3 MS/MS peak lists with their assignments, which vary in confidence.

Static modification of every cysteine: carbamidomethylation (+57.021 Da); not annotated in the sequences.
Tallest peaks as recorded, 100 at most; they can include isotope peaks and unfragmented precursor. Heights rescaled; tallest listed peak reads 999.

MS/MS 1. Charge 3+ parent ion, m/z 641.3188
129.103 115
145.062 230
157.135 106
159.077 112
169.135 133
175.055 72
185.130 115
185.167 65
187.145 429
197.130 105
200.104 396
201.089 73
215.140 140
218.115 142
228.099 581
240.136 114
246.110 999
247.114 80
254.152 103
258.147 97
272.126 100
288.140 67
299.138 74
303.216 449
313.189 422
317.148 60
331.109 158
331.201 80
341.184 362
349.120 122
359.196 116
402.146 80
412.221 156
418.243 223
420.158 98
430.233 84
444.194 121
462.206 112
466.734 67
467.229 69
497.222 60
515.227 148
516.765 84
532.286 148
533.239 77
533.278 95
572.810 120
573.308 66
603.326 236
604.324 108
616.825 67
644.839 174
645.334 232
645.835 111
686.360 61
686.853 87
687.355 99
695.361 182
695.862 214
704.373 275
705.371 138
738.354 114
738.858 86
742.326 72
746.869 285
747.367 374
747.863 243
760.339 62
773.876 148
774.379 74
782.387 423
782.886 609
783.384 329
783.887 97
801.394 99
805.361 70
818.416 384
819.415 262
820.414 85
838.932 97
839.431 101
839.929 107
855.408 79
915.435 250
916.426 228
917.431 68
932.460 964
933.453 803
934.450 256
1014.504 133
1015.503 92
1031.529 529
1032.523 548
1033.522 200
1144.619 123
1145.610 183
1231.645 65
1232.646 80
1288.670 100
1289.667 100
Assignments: -
Likeliest peptide: no reliable match
Observed mass: 1920.935 Da

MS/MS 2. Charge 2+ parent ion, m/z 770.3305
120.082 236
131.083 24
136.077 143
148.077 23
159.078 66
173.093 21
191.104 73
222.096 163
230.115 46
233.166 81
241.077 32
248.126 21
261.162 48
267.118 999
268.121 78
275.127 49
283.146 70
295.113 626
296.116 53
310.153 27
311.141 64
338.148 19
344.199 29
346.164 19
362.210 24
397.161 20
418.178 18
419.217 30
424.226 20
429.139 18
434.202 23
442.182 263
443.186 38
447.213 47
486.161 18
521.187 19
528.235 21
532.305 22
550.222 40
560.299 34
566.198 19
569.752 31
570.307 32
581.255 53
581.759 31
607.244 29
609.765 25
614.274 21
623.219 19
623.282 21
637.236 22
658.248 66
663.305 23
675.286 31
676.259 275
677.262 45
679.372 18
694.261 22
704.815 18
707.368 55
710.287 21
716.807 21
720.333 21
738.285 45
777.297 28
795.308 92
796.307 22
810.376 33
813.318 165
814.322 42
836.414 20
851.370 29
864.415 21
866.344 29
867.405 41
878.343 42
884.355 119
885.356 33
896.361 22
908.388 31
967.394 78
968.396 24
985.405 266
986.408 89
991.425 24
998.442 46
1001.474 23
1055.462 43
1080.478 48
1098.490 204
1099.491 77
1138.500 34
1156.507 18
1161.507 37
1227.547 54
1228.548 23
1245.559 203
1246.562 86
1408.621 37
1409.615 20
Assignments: -
Likeliest peptide: no reliable match
Observed mass: 1538.646 Da

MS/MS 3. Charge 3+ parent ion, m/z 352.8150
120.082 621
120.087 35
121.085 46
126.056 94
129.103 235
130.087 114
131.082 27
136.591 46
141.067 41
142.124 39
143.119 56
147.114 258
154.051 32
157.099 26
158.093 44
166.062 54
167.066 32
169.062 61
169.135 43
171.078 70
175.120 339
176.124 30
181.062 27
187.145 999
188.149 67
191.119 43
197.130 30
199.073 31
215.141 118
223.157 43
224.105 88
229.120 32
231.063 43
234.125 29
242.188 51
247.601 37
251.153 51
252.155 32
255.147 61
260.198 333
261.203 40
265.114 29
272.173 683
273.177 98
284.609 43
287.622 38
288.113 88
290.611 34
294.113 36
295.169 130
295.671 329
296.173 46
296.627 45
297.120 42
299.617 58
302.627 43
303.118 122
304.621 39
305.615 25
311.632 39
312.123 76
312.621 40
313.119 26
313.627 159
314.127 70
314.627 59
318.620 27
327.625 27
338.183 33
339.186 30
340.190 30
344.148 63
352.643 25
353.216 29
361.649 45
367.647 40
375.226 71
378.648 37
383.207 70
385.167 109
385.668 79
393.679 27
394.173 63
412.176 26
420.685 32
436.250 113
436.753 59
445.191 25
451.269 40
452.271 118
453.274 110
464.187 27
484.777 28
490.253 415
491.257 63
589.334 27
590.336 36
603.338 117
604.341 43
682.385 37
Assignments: -
Likeliest peptide: no peptide assigned
Observed mass: 1055.423 Da

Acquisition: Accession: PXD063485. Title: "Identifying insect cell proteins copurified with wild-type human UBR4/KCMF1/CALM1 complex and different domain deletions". Derived from Trichoplusia ni. Human UBR4/KCMF1/CALM1 E4 ubiquitin ligase complexes (wild type and deletions of the KCMF1 ZZ-DZB domain, the UBR4 BS2 domain or the UBR4 UBL domain) were purified from insect cells. LC-MS identified insect proteins that copurify with the complexes, looking for proteins lost on domain deletion. Digests with three proteases were used to map the native N-termini of the copurified proteins. Each run is a combined search result covering several complex variants. Complexes overexpressed in High Five cells, purified by HisTrap and size-exclusion chromatography; in-solution urea denaturation, DTT/IAA, digestion with trypsin, LysC or AspN (semi-specific N-terminal search); Orbitrap Exploris 480. Experimental condition: strain: High Five cells; material: purified recombinant human UBR4/KCMF1/CALM1 complex with copurified insect proteins; extract: HisTrap affinity and size-exclusion purification. Enzymatic digestion was performed using trypsin. Fragmentation: HCD; instrument: Orbitrap Exploris 480.